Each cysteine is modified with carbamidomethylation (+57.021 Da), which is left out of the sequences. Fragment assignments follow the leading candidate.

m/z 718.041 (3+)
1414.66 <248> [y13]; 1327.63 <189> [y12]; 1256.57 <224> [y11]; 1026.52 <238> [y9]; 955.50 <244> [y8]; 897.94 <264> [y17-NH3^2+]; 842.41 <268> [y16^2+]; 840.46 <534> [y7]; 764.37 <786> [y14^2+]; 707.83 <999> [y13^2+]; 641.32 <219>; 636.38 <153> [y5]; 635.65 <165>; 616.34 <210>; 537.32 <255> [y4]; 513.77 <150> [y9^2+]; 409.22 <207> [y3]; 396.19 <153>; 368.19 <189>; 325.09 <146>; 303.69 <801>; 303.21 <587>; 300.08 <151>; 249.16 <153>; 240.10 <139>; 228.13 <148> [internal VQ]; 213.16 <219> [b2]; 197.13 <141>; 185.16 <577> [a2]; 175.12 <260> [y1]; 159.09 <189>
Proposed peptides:
- LVQQGVISADDADGFVKAYR	secure, 99%
Modifications: none | Calculated mass: 2151.0960 Da | Explained intensity: 65% | Cleavages seen: 13 of 19 | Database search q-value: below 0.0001 | Protein match: 2-oxoglutarate dehydrogenase E1 component (sucA, A0A103QVG9) | Residues: 498-517 | Neutral mass: 2151.101 Da | Residues the ladder does not order: L1-V2, G5-V6, G14-F15, A18-Y19

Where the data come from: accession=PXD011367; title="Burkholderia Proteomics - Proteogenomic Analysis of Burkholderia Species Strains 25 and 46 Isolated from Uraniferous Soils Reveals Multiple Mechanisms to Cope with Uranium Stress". Organism: Burkholderia sp. H5.7(2011). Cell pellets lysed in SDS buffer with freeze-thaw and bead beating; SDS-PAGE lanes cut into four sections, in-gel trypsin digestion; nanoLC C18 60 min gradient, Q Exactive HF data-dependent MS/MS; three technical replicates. Sample conditions: strain: SRS-46; genome: SAMN08567954; material: cells; treatment: uranyl nitrate; dose: 1000 µM uranium; time: 1 day; medium: 4 M medium with 0.04% yeast extract. The proteins underwent trypsin digestion.